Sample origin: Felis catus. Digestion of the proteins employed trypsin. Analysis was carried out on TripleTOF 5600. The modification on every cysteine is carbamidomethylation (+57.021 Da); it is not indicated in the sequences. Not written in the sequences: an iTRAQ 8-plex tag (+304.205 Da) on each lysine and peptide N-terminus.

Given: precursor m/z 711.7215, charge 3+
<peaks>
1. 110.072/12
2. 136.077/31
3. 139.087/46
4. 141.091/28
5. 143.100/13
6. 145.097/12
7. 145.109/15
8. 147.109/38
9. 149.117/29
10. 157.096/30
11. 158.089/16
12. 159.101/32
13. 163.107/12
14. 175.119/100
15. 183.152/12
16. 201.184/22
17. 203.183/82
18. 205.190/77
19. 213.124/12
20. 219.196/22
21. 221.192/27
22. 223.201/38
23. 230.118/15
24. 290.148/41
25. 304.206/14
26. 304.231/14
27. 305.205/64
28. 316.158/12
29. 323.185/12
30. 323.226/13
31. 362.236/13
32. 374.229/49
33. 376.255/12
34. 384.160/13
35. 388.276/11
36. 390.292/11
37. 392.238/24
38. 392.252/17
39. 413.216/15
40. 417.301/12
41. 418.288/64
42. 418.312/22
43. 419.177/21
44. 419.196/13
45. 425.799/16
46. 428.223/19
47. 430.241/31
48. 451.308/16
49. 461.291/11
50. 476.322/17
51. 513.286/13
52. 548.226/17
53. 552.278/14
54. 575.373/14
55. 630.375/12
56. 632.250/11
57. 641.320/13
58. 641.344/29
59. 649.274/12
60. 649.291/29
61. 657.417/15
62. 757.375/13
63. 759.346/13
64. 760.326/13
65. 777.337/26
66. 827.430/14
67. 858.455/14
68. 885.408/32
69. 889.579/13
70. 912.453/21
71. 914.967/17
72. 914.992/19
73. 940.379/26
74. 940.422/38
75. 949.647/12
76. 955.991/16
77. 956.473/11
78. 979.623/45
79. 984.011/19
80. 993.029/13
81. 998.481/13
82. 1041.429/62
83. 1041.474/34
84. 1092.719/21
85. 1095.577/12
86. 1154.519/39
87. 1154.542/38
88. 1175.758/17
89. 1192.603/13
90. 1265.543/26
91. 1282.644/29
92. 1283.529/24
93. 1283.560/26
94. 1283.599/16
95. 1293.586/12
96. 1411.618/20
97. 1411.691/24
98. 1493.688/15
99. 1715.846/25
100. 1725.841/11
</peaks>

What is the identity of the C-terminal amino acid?
R, that is, arginine.

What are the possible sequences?
IKELTYQTEEDR
Confidence: near certain, 99%

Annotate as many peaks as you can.
136.077 is immonium Y; 158.089 is y_1-NH3; 175.119 is y_1; 290.148 is y_2; 390.292 is a_1; 418.288 is b_1; 419.196 is y_3; 425.799 is b_2^2; 548.226 is y_4; 632.250 is y_5-NH3; 649.274 is y_5; 760.326 is y_6-NH3; 777.337 is y_6; 858.455 is y_11^2; 940.379 is y_7; 979.623 is b_3; 1041.429 is y_8; 1092.719 is b_4; 1154.542 is y_9; 1175.758 is b_5-H2O; 1265.543 is y_10-H2O; 1283.560 is y_10; 1715.846 is y_11

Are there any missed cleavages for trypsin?
1 found, after K2.

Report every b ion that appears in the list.
b1, b2, b3 and b4.